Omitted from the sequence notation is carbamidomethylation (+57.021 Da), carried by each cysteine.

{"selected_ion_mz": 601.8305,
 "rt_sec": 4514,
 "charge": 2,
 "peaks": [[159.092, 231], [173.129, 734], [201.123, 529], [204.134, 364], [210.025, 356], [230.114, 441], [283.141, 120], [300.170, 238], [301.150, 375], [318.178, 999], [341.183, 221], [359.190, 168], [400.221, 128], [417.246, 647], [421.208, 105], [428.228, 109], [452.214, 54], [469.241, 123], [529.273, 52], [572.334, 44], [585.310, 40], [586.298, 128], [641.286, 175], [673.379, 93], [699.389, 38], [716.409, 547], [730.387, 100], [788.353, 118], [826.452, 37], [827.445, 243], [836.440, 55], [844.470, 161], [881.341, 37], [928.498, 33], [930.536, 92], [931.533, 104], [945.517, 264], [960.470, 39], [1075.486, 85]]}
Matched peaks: 204.134 (y2), 318.178 (y3), 417.246 (y4), 716.409 (y6), 844.470 (y7), 945.517 (y8), 359.190 (b4), 301.150 (y3-NH3), 400.221 (y4-NH3), 586.298 (y5-NH3), 699.389 (y6-NH3), 827.445 (y7-NH3), 928.498 (y8-NH3), 341.183 (b4-H2O), 469.241 (b5-H2O), 230.114 (internal TQ), 300.170 (internal LW), 428.228 (internal QLW), 529.273 (internal TQLW), 159.092 (immonium W)
Putative IDs:
1. SGLTQLWVNGK 99%
Mods: none
Chemical formula: C54H87N15O16
Theoretical neutral mass: 1201.6455 Da
Precursor error: +0.8 ppm
Bonds covered: 6 of 10
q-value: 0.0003
Precursor neutral mass: 1201.646 Da
Order not fixed by the main ion series: S1-L3, L6-W7, G10-K11

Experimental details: Sample: Salmo salar. Conditions of this sample: material: blood plasma. Proteolysis was carried out with trypsin. Mass spectrometer used: Q Exactive.